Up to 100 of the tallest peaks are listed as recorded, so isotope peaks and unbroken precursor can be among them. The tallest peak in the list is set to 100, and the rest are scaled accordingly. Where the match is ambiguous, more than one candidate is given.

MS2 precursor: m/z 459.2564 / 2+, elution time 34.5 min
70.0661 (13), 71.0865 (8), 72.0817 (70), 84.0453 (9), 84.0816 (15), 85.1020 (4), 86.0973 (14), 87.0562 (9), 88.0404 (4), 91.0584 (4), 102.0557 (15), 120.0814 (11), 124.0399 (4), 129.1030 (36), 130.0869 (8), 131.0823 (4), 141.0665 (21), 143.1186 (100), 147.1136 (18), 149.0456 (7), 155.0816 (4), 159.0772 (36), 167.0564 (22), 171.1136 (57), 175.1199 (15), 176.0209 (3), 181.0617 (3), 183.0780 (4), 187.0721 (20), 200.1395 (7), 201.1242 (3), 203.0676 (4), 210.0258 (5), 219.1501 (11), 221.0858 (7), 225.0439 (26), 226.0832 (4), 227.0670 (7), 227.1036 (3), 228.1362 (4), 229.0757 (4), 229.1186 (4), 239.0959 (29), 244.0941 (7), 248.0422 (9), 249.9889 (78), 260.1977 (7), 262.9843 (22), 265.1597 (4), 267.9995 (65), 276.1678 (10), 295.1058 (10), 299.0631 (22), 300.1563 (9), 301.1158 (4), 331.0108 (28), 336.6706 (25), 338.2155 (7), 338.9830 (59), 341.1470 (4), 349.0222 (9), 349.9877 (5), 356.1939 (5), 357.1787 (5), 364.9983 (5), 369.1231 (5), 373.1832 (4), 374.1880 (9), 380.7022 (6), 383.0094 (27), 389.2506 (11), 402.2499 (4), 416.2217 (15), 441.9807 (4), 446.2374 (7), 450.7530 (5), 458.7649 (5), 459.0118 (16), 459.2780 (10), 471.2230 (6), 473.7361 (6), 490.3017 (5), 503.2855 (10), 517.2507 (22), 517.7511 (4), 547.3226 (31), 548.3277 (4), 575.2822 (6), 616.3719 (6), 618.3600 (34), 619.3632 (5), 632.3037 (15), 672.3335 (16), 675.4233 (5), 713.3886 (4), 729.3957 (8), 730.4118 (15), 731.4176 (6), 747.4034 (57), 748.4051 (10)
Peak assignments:
* 175.1199 = y1 +R
* 276.1678 = y2 +T
* 389.2506 = y3 +L
* 490.3017 = y4 +T
* 547.3226 = y5 +G
* 618.3600 = y6 +A
* 747.4034 = y7 +E
* 171.1136 = b2 +AV
* 300.1563 = b3 +E
* 265.1597 = y5-18^2
* 729.3957 = y7-18
* 143.1186 = a2
* 357.1787 = internal VEAG
* 72.0817 = imm V
* 84.0453 = imm E-18
* 86.0973 = imm L/I
* 102.0557 = imm E
* 548.3277 = y5 M+1
* 619.3632 = y6 M+1
* 748.4051 = y7 M+1
Candidate peptides: {"AVEAGTLTR": 0.99}
Formula: C38H68N12O14; Residues the ladder does not order: A1-V2

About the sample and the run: Digestion enzyme: trypsin. The measurements were made on Q Exactive.